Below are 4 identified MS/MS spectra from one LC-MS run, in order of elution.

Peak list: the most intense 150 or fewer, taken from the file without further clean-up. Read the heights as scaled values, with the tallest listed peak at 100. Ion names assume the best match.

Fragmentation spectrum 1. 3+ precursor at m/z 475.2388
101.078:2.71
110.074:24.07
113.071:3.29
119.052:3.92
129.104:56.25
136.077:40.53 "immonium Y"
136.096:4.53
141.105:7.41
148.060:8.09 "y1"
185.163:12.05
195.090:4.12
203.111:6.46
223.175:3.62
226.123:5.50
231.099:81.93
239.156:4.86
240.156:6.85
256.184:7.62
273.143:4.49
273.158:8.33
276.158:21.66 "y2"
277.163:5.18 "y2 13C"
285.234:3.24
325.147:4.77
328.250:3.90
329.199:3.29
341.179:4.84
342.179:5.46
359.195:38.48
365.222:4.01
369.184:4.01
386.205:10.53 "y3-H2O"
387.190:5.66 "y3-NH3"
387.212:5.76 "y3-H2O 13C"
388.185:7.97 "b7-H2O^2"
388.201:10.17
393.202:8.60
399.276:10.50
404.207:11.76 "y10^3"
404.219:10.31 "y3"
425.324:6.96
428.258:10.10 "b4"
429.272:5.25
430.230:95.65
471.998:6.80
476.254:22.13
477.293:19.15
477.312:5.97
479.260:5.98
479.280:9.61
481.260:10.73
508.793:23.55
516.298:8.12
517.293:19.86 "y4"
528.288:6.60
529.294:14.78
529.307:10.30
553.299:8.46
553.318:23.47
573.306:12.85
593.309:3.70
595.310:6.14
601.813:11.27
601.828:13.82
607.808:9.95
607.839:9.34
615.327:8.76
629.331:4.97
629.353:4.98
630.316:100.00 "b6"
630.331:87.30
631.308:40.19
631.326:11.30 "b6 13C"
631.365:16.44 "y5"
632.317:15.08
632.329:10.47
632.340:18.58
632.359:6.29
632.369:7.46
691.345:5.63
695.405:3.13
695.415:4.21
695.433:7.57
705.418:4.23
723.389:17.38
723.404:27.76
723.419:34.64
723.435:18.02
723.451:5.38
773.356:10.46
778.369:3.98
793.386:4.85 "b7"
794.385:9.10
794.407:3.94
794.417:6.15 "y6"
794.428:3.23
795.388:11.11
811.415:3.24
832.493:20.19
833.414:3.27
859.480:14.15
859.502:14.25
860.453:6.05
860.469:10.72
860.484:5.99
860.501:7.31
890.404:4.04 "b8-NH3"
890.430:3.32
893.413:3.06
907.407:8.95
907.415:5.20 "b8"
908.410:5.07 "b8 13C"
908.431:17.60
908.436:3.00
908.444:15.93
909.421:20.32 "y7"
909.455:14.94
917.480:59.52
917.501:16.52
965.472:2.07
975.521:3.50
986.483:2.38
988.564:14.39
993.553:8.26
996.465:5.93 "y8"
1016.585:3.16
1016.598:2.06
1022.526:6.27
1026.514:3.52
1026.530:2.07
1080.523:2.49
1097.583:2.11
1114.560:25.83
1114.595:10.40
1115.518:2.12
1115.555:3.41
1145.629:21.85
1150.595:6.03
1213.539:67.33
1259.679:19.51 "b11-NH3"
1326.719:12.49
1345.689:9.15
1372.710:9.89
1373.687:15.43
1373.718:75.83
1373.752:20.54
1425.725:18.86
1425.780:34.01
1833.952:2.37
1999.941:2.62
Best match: GRTLSDYNIQKE
Match probability: 0.99
Modifications: none | Precursor error: -11.0 ppm | Bonds covered: 9 of 11

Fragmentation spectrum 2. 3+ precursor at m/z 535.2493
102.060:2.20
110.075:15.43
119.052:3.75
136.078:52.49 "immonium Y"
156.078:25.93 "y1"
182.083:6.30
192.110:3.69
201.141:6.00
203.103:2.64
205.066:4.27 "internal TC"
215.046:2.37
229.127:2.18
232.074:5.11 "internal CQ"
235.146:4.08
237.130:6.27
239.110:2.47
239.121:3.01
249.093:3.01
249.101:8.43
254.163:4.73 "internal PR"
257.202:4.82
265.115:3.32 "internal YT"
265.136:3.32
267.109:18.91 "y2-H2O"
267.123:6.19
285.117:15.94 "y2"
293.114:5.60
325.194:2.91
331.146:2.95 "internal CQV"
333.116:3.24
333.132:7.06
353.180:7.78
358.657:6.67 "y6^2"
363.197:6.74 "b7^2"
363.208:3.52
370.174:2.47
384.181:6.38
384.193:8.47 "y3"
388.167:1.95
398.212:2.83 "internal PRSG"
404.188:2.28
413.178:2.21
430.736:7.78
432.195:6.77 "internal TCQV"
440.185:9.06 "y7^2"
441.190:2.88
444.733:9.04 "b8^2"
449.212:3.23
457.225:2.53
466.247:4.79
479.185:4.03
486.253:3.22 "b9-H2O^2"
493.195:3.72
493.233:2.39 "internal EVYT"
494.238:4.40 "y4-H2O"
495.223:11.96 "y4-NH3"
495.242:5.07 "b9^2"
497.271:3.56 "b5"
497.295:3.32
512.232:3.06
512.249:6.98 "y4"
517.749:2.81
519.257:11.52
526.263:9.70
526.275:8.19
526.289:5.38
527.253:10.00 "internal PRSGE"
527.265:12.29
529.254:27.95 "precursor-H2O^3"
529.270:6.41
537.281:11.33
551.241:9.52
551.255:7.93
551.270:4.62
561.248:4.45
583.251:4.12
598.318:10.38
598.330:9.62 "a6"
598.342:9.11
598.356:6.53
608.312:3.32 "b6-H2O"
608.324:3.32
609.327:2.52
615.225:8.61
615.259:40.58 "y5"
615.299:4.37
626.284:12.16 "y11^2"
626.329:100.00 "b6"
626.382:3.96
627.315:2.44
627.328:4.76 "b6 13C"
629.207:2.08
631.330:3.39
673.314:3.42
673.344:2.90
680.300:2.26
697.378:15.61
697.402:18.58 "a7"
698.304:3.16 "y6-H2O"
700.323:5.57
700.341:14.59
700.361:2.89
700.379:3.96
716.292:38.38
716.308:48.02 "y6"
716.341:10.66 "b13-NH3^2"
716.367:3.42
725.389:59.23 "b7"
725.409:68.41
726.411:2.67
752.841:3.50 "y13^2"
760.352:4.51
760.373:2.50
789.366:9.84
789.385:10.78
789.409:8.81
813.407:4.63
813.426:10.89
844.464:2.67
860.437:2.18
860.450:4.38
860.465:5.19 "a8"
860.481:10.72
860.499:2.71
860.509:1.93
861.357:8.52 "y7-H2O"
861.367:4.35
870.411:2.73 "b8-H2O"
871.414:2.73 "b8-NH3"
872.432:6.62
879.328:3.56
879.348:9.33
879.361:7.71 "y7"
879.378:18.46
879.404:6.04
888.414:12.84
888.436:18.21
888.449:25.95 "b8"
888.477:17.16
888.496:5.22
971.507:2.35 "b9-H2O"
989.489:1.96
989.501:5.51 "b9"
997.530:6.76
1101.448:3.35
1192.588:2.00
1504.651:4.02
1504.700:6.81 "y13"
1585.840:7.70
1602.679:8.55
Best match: VPRSGEVYTCQVEH
Match probability: 0.99
Modifications: none | Precursor error: -12.4 ppm | Bonds covered: 11 of 13

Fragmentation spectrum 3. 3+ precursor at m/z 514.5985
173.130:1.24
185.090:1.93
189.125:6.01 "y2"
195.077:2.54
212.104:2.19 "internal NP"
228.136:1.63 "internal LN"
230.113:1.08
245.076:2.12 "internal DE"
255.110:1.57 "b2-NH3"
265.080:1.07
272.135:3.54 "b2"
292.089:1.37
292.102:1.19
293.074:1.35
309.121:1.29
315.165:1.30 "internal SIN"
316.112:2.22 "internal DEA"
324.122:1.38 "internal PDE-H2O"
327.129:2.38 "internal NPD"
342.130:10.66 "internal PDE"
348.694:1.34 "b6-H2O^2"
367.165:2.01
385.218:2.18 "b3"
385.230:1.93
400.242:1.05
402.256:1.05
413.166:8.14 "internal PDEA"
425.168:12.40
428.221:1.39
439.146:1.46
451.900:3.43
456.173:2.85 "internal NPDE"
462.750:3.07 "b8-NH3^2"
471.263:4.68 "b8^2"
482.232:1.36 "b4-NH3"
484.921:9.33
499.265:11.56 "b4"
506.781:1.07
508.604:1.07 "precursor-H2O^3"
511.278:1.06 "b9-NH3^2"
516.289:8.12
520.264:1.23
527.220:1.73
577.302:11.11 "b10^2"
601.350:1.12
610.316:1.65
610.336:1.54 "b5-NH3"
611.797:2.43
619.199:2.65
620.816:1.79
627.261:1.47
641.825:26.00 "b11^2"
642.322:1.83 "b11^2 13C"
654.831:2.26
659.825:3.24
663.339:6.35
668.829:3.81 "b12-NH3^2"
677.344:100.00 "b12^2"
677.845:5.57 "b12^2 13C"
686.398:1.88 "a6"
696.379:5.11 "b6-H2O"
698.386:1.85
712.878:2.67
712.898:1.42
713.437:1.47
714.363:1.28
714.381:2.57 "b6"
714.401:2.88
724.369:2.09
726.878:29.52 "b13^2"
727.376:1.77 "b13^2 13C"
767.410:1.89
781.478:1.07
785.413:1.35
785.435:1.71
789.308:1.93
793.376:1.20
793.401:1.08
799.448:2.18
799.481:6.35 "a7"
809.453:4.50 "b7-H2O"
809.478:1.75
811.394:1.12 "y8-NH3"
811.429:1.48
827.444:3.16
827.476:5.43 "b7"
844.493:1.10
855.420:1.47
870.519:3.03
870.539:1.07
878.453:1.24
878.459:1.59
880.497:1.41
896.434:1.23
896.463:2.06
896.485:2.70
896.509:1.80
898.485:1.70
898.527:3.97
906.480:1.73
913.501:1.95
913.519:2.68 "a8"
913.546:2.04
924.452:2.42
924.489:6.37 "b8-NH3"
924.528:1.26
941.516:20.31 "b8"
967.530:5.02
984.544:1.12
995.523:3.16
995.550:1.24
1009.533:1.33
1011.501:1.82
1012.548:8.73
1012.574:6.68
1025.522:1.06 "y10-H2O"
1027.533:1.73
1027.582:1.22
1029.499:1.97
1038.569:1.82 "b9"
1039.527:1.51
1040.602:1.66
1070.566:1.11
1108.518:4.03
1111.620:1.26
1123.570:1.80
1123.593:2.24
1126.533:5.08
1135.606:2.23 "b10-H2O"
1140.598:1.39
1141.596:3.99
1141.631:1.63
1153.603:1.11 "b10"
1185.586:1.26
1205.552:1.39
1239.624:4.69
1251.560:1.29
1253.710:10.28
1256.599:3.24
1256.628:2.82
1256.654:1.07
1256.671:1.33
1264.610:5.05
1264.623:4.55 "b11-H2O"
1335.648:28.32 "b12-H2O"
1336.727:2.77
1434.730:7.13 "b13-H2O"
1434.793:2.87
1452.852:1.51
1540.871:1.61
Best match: RDLNKSINPDEAVA
Match probability: 0.99
Modifications: none | Precursor error: -7.0 ppm | Bonds covered: 11 of 13

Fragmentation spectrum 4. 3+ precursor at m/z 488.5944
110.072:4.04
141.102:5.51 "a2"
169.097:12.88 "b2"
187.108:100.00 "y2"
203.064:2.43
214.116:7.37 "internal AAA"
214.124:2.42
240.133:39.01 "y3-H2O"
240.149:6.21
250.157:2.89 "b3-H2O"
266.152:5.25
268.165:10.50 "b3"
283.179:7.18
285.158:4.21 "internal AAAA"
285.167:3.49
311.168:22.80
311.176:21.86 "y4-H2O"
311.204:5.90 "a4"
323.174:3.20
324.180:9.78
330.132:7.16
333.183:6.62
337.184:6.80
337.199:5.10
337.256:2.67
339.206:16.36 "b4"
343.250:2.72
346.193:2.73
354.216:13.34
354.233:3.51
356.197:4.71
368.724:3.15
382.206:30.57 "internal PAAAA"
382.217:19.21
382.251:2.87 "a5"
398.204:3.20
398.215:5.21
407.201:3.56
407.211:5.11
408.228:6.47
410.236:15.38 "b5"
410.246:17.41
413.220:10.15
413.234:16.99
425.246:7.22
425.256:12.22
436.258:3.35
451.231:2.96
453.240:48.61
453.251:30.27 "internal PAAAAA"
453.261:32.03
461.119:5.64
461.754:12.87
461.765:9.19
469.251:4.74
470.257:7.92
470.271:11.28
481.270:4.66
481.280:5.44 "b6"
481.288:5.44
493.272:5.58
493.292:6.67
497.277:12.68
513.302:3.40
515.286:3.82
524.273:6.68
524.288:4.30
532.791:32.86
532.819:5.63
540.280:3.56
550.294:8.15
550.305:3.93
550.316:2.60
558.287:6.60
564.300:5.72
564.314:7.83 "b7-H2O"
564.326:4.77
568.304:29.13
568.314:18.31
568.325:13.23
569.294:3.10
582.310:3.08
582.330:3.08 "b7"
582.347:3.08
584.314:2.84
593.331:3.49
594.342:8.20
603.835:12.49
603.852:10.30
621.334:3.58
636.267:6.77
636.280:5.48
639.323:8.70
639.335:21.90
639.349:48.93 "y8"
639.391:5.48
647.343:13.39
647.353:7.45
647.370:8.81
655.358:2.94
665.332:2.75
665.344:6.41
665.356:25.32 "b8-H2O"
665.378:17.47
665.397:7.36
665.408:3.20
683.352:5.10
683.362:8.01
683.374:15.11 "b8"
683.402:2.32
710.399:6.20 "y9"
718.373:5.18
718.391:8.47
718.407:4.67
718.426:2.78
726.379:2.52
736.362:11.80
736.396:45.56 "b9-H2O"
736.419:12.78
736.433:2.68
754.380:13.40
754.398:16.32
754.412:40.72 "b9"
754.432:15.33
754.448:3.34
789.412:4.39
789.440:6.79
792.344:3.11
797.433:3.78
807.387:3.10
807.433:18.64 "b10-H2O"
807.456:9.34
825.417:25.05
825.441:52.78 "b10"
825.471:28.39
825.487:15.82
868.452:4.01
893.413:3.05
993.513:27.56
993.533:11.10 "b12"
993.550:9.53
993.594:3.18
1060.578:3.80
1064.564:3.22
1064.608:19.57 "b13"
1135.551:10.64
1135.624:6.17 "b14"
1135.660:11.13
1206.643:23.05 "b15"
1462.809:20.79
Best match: APVAAATTAAPAAAAAPA
Match probability: 0.99
Modifications: none | Precursor error: -11.3 ppm | Bonds covered: 14 of 17 | Protein: Large ribosomal subunit protein uL10 (RPLP0, P05388) | Species: Homo sapiens

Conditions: This one is from Homo sapiens. Sample conditions: run type: fraction series; strain: IHW09060; material: HLA-homozygous B lymphoblastoid cells; medium: RPMI with 15% fetal bovine serum and sodium pyruvate; extract: HLA-DQ-bound peptides (SPVL3 antibody affinity eluate); fraction: RP-HPLC fraction 17. The analysis was done without digesting the sample with a protease. The mass spectrometer used for acquisition was TripleTOF 5600.